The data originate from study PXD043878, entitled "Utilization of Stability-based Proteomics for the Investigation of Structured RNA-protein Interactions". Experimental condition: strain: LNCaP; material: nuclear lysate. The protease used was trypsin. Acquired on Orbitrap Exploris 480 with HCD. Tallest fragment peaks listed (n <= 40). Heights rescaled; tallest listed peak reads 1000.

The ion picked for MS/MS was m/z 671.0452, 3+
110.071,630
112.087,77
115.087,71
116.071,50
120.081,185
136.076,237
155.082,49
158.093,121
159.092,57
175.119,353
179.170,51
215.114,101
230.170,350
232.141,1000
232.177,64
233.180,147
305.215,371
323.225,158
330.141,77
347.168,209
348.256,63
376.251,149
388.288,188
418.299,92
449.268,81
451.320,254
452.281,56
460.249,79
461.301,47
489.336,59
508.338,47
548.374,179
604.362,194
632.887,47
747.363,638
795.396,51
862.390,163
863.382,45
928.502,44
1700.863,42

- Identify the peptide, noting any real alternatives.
  [+304.2071]-ALDK[+304.2071]LDGTEIN[+0.9840]GR
ID confidence: high

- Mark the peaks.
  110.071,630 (unknown)
112.087,77 (R-NH3 immonium)
115.087,71 (unknown)
116.071,50 (unknown)
120.081,185 (unknown)
136.076,237 (unknown)
155.082,49 (unknown)
158.093,121 (y1-NH3)
159.092,57 (unknown)
175.119,353 (y1)
179.170,51 (unknown)
215.114,101 (y2-NH3)
230.170,350 (unknown)
232.141,1000 (y2)
232.177,64 (unknown)
233.180,147 (unknown)
305.215,371 (intact tag)
323.225,158 (unknown)
330.141,77 (y3-NH3)
347.168,209 (y3)
348.256,63 (a1)
376.251,149 (b1)
388.288,188 (unknown)
418.299,92 (unknown)
449.268,81 (unknown)
451.320,254 (unknown)
452.281,56 (unknown)
460.249,79 (y4)
461.301,47 (unknown)
489.336,59 (b2)
508.338,47 (unknown)
548.374,179 (unknown)
604.362,194 (b3)
632.887,47 (b6++)
747.363,638 (y7)
795.396,51 (unknown)
862.390,163 (y8)
863.382,45 (unknown)
928.502,44 (unknown)
1700.863,42 (unknown)

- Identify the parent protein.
  Serine/arginine-rich splicing factor 6 (SRSF6, Q13247), residues 162 to 174.